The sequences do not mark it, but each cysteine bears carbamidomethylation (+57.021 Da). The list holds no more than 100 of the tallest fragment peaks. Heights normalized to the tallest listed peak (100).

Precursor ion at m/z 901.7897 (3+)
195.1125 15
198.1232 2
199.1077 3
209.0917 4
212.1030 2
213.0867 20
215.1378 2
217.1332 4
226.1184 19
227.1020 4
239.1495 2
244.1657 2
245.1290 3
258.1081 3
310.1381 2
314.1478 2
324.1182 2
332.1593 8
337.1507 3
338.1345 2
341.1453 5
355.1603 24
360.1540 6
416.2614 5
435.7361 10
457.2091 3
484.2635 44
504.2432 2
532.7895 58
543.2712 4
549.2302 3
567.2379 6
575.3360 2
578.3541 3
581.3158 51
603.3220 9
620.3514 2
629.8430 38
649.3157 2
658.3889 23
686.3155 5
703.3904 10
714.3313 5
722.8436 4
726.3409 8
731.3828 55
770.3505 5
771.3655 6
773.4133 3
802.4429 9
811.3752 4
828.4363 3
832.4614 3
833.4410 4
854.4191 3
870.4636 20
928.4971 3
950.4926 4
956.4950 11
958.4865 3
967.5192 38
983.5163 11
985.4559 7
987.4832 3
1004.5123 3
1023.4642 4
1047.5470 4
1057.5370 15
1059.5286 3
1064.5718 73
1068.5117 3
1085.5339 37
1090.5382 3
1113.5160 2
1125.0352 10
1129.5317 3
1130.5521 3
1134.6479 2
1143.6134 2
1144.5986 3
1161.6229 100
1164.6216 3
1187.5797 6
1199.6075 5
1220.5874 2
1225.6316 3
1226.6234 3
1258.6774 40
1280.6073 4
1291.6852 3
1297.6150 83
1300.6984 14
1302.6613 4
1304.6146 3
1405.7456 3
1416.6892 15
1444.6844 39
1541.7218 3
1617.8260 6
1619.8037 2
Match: VREAFQPQEPDFPPPPPDLEQLR with an M+1 precursor [0.90]
Modifications: none
Theoretical neutral mass: 2701.3500 Da
Cleavages seen: 14 of 22
Protein's organism: Homo sapiens
Precursor neutral mass: 2702.347 Da (M+1 peak)
Stretches of unproven order: V1-F5, P10-D11, L19-E20, Q21-R23
Assignments:
- 195.1125: internal PP
- 198.1232: internal QP-CO
- 199.1077: internal EP-CO
- 209.0917: internal EP-H2O
- 213.0867: internal PD
- 217.1332: internal FP-CO
- 226.1184: internal QP
- 227.1020: internal EP
- 239.1495: b2-NH3
- 245.1290: internal FP
- 258.1081: internal QE
- 310.1381: internal PPD
- 337.1507: internal PQE-H2O
- 355.1603: internal PQE
- 360.1540: internal PDF
- 416.2614: y3
- 435.7361: y7 2+
- 457.2091: internal PDFP
- 484.2635: y8 2+
- 504.2432: internal PPPPD
- 532.7895: y9 2+
- 543.2712: b9 2+
- 567.2379: internal PQEPD
- 581.3158: y10 2+
- 603.3220: b5
- 629.8430: y11 2+
- 649.3157: b11 2+
- 658.3889: y5
- 703.3904: a6
- 714.3313: b12-NH3 2+
- 722.8436: b12 2+
- 731.3828: b6
- 771.3655: b13 2+
- 773.4133: y6
- 828.4363: b7
- 870.4636: y7
- 928.4971: a8
- 950.4926: y8-NH3
- 956.4950: b8
- 967.5192: y8
- 1047.5470: y9-NH3
- 1057.5370: a9
- 1064.5718: y9
- 1068.5117: b9-NH3
- 1085.5339: b9
- 1143.6134: y10-H2O
- 1144.5986: y10-NH3
- 1161.6229: y10
- 1258.6774: y11
- 1297.6150: b11
- 1405.7456: y12
- 1416.6892: a12
- 1444.6844: b12
- 1617.8260: y14

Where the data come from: The biological material was derived from Homo sapiens. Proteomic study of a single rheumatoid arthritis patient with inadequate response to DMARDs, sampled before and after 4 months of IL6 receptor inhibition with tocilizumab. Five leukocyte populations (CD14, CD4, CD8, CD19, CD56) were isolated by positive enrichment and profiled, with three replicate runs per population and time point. Sample details: clinical group: rheumatoid arthritis; material: CD8+ T cells; method: LC-MS/MS Q Exactive. The peptides come from proteins digested with trypsin. Method used for fragmentation: HCD.